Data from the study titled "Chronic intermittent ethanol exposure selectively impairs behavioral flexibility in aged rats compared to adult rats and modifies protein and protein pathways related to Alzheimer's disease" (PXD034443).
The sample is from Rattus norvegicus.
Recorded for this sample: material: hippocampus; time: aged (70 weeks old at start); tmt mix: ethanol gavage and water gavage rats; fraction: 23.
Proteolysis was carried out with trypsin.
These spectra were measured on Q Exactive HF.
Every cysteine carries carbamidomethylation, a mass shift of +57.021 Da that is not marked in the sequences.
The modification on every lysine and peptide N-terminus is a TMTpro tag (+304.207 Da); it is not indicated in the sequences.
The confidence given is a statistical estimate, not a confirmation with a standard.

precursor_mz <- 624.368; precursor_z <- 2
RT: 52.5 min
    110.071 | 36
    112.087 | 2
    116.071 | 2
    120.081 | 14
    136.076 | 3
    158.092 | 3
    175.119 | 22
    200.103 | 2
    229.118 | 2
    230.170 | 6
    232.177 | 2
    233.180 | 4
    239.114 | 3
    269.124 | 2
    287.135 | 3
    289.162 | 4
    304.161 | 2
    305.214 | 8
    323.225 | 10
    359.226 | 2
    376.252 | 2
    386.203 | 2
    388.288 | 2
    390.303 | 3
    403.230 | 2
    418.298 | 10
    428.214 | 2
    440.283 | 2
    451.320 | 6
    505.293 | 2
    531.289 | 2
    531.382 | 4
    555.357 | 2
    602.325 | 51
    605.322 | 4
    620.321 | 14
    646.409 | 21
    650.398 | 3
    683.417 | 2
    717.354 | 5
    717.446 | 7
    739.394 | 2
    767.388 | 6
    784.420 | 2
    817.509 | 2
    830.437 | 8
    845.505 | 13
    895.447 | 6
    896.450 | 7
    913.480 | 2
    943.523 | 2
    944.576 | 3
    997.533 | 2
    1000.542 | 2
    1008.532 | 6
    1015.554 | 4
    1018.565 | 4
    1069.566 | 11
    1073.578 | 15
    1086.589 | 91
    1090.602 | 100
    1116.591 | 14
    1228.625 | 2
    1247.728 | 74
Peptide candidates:
#1 LLDAQVER, 99%
Modifications: only the fixed ones
Formula: C48[13C]7H95N13[15N]2O17
Protein match: Isoform 4 of Ras/Rap GTPase-activating protein SynGAP (Syngap1, Q9QUH6-4)
Species: Rattus norvegicus
Neutral mass: 1246.721 Da
Peaks accounted for: R-NH3 immonium = 112.087 | y1-NH3 = 158.092 | y1 = 175.119 | y2-NH3 = 287.135 | y2 = 304.161 | intact tag = 305.214 | y3-NH3 = 386.203 | a1 = 390.303 | y3 = 403.230 | b1 = 418.298 | int(LDAQ) = 428.214 | y4 = 531.289 | b2 = 531.382 | y5 = 602.325 | b3 = 646.409 | y6 = 717.354 | b4 = 717.446 | a5 = 817.509 | y7 = 830.437 | b5 = 845.505 | b6 = 944.576 | p = 1247.728